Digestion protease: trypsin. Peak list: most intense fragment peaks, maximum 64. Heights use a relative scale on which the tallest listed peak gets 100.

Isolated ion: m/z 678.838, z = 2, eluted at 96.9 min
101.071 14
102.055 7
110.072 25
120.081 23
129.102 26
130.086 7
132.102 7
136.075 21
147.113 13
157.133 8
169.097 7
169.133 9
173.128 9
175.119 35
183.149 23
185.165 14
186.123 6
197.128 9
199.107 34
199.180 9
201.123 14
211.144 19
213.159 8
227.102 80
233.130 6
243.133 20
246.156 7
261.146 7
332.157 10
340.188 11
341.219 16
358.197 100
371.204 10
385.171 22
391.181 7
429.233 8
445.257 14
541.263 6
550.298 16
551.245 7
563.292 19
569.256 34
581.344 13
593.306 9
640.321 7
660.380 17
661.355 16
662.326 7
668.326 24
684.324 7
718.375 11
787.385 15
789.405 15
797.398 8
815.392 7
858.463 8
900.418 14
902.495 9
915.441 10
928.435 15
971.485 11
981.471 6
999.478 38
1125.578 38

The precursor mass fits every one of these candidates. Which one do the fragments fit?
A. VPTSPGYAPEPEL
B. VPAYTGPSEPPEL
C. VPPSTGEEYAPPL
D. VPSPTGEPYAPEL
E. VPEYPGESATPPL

D fits best.

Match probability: 99%
Assignments:
ion	m/z
imm(E)	102.055
y1	132.102
imm(Y)	136.075
a2	169.133
b2	197.128
y2-H2O	243.133
y2	261.146
internal-PYA	332.157
y3-H2O	340.188
y3	358.197
internal-PTGE	385.171
y4	429.233
internal-PSPTGE	569.256
b7	668.326
b9	928.435
a10	971.485
b10-H2O	981.471
b10	999.478